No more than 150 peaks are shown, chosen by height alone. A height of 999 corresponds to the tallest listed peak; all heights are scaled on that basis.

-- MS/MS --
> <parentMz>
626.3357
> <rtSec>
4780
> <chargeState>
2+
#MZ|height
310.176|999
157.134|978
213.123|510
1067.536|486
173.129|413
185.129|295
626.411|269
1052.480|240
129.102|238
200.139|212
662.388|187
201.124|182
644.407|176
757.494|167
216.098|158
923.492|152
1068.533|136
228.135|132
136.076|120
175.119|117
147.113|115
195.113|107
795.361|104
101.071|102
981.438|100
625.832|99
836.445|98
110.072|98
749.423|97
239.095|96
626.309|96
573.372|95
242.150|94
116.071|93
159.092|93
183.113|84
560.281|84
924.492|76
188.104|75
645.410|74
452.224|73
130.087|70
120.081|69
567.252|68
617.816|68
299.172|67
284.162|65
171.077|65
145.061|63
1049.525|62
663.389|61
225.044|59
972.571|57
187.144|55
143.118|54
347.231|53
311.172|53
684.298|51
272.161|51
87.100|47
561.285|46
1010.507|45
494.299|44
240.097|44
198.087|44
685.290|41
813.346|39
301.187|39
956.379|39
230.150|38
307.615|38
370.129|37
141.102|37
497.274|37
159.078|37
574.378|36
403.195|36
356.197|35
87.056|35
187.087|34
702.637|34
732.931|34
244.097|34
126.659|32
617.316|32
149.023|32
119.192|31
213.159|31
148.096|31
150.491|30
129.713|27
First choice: AIGSSSSPAFSLK
Confidence: near certain, 99%
Modifications: none | Molecular formula: C55H90N14O19 | Theoretical neutral mass: 1250.6507 Da | Intensity explained: 34% | Measured neutral mass: 1250.657 Da | Termini: one end was not made by the enzyme | Residues the ladder does not order: A1-I2, P8-A9, S11-L12
Assigned peaks:
120.081 → imm F
129.102 → y(1)-H2O
130.087 → y(1)-NH3
147.113 → y(1)
157.134 → a(2)
185.129 → b(2)
242.150 → b(3)
311.172 → b(4)-H2O
347.231 → y(3)
403.195 → internal SPAF
494.299 → y(4)
617.816 → prec-NH3++
662.388 → y(6)
663.389 → y(6) isotope
749.423 → y(7)
836.445 → y(8)
923.492 → y(9)
924.492 → y(9) isotope
1010.507 → y(10)
1049.525 → y(11)-H2O
1067.536 → y(11)
1068.533 → y(11) isotope

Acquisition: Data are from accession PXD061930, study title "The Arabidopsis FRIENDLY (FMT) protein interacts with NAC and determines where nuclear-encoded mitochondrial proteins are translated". The sample material stems from Arabidopsis thaliana. Sample details: material: seedlings; time: 8 days growth, 6 h biotin labelling; medium: liquid medium; extract: streptavidin-purified biotinylated proteins, on-bead trypsin digest. Proteins were subjected to digestion with trypsin. The instrument in this experiment was Q Exactive Plus.